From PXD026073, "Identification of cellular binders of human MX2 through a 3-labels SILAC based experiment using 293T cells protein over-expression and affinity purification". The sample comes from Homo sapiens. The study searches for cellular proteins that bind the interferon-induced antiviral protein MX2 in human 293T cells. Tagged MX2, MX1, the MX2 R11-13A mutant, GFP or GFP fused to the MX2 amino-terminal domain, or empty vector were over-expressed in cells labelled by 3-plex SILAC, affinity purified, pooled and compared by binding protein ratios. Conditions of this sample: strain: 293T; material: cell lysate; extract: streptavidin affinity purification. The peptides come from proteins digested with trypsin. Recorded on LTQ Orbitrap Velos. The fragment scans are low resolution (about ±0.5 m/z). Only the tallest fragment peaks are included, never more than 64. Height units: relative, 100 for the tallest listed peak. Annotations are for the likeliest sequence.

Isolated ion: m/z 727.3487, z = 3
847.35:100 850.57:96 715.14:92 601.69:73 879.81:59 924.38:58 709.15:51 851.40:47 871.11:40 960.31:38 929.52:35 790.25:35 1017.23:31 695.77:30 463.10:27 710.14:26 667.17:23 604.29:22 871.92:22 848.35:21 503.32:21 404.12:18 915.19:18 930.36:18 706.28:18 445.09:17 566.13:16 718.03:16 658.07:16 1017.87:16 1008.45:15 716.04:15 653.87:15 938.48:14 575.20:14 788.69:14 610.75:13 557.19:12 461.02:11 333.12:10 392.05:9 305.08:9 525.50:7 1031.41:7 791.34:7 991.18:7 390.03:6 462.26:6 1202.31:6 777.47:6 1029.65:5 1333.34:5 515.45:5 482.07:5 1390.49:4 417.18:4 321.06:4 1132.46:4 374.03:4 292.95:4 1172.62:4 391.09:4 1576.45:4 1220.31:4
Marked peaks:
ion	m/z
b3	392.05
y4	461.02
b8-H2O++	601.69
b8++	610.75
b9-H2O++	658.07
b9++	667.17
b10-H2O++ or b10-NH3++	709.15
b5	715.14
b5 M+1	716.04
b10++	718.03
y8	847.35
y8 M+1	848.35
b6	871.11
b6 M+1	871.92
y9	960.31
b16++	1017.87
b8-H2O	1202.31
b8	1220.31
b9	1333.34
Match: M(+15.99)FPYC(+57.02)RYWITGLDSNLK [0.95]
PTMs: oxidation on M1 and carbamidomethylation on C5 | Chemical formula: C100H146N24O27S2 | Calculated mass: 2179.0231 Da | Precursor error: +0.6 ppm | Explained intensity: 42% | Cleavages seen: 8 of 16 | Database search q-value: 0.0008 | Source protein: MAX gene-associated protein (MGA, Q8IWI9) | Residues the ladder does not order: M1-P3, Y4-C5, Y7-W8, G11-D13, S14-L16